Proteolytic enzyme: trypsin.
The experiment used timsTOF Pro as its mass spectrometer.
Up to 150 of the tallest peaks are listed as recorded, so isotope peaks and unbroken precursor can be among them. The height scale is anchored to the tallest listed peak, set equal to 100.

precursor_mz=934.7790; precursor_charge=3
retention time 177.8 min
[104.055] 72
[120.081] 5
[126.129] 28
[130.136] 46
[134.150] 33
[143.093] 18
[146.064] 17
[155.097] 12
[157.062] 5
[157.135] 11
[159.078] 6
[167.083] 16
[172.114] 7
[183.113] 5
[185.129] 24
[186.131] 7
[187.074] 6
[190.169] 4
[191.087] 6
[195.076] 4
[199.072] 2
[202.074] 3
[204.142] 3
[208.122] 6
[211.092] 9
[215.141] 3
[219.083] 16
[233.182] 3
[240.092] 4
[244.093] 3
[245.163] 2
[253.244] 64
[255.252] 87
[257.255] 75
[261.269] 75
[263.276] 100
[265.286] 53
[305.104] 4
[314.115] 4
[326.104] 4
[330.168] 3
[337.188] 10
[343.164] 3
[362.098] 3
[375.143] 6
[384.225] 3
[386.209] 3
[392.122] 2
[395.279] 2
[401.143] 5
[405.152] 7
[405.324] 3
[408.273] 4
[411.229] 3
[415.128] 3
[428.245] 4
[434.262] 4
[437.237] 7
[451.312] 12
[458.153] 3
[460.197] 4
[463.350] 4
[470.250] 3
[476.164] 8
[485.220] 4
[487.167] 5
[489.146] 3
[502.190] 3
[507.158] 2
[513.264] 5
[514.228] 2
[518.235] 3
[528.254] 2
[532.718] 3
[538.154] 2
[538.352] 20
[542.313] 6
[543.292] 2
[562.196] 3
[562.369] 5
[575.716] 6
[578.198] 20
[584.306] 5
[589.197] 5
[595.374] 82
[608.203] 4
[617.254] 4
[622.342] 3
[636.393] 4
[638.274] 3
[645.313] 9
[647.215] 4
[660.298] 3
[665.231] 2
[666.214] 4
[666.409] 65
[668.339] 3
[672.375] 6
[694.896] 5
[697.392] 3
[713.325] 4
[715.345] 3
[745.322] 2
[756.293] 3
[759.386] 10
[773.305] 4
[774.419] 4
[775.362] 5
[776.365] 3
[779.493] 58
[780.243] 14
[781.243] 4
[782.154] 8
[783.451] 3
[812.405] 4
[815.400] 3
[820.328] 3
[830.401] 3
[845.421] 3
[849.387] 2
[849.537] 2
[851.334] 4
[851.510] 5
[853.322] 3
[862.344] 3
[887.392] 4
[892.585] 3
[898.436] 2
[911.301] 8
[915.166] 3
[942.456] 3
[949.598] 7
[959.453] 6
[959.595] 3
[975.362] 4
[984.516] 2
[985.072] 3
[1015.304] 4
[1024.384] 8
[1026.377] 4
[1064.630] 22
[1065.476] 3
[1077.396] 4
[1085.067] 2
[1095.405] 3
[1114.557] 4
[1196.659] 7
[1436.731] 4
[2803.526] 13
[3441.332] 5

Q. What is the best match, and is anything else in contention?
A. (ac)-MMSDASDMLAAALEQMDGIIAGSK(tmtpro) - almost certain

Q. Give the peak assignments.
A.
* 451.312 = y1
* 538.352 = y2
* 595.374 = y3
* 666.409 = y4
* 779.493 = y5
* 892.585 = y6
* 949.598 = y7
* 1064.630 = y8
* 305.104 = b2
* 507.158 = b4
* 578.198 = b5
* 665.231 = b6
* 780.243 = b7
* 911.301 = b8
* 1024.384 = b9
* 1095.405 = b10
* 774.419 = y12-18^2+
* 489.146 = b4-18
* 647.215 = b6-18
* 1077.396 = b10-18
* 146.064 = a1
* 104.055 = imm M
* 126.129 = tag reporter
* 130.136 = tag reporter
* 134.150 = tag reporter
* 781.243 = b7 iso1

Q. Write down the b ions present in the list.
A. b2, b4, b5, b6, b7, b8, b9 and b10.

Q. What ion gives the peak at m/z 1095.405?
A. m/z: 1095.405 | Ion: b10 | Description: the first 10 residues (MMSDASDMLA), charge 1+

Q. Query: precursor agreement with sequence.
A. Error in ppm: -4.6 (calculated m/z 934.7833).